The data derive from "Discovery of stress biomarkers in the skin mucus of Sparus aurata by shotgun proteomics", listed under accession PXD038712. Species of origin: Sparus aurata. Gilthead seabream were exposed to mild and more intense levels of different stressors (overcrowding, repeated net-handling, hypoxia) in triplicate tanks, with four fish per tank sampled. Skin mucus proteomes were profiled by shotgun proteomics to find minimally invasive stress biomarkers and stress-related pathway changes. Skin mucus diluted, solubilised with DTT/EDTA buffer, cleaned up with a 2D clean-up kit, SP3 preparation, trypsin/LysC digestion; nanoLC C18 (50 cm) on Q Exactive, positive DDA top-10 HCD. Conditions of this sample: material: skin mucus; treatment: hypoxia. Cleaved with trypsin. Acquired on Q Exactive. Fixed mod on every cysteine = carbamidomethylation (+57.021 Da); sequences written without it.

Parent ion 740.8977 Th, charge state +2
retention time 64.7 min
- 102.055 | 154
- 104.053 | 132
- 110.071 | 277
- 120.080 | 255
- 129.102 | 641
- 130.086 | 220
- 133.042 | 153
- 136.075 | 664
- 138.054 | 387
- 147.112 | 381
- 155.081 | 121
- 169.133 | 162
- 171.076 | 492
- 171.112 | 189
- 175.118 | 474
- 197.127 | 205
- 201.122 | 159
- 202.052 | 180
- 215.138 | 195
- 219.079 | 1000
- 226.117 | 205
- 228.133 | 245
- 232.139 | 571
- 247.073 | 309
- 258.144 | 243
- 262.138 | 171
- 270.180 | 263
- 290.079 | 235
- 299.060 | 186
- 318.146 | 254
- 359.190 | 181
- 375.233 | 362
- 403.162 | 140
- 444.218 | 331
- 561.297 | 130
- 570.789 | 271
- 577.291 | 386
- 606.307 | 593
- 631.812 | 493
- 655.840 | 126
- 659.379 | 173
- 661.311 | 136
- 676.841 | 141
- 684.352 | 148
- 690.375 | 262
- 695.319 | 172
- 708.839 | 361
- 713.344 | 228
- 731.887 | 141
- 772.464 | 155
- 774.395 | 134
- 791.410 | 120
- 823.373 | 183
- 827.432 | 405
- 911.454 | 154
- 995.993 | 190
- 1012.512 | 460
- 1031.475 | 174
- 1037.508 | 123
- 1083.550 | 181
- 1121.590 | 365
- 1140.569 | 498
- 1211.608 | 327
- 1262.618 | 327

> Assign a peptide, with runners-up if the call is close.
* LGVAGAGQHISDSLR (confidence 0.99)

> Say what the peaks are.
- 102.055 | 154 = none
- 104.053 | 132 = none
- 110.071 | 277 = H immonium
- 120.080 | 255 = none
- 129.102 | 641 = none
- 130.086 | 220 = none
- 133.042 | 153 = none
- 136.075 | 664 = none
- 138.054 | 387 = none
- 147.112 | 381 = none
- 155.081 | 121 = none
- 169.133 | 162 = none
- 171.076 | 492 = none
- 171.112 | 189 = b2
- 175.118 | 474 = y1
- 197.127 | 205 = none
- 201.122 | 159 = none
- 202.052 | 180 = none
- 215.138 | 195 = none
- 219.079 | 1000 = none
- 226.117 | 205 = none
- 228.133 | 245 = int. GVA
- 232.139 | 571 = none
- 247.073 | 309 = none
- 258.144 | 243 = none
- 262.138 | 171 = none
- 270.180 | 263 = b3
- 290.079 | 235 = none
- 299.060 | 186 = none
- 318.146 | 254 = none
- 359.190 | 181 = none
- 375.233 | 362 = y3
- 403.162 | 140 = none
- 444.218 | 331 = none
- 561.297 | 130 = none
- 570.789 | 271 = y11 2+
- 577.291 | 386 = y5
- 606.307 | 593 = y12 2+
- 631.812 | 493 = none
- 655.840 | 126 = y13 2+
- 659.379 | 173 = none
- 661.311 | 136 = none
- 676.841 | 141 = none
- 684.352 | 148 = y14 2+
- 690.375 | 262 = y6
- 695.319 | 172 = none
- 708.839 | 361 = none
- 713.344 | 228 = none
- 731.887 | 141 = prec-H2O 2+
- 772.464 | 155 = none
- 774.395 | 134 = none
- 791.410 | 120 = b9
- 823.373 | 183 = none
- 827.432 | 405 = y7
- 911.454 | 154 = none
- 995.993 | 190 = none
- 1012.512 | 460 = y9
- 1031.475 | 174 = none
- 1037.508 | 123 = none
- 1083.550 | 181 = y10
- 1121.590 | 365 = none
- 1140.569 | 498 = y11
- 1211.608 | 327 = y12
- 1262.618 | 327 = none

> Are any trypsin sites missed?
No, none.

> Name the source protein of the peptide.
Aldo-keto reductase family 1 member B7-like (LOC115585596, A0A671VUF3), residues 290 to 304.

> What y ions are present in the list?
y1, y3, y5, y6, y7, y9, y10, y11, y12, y13 and y14.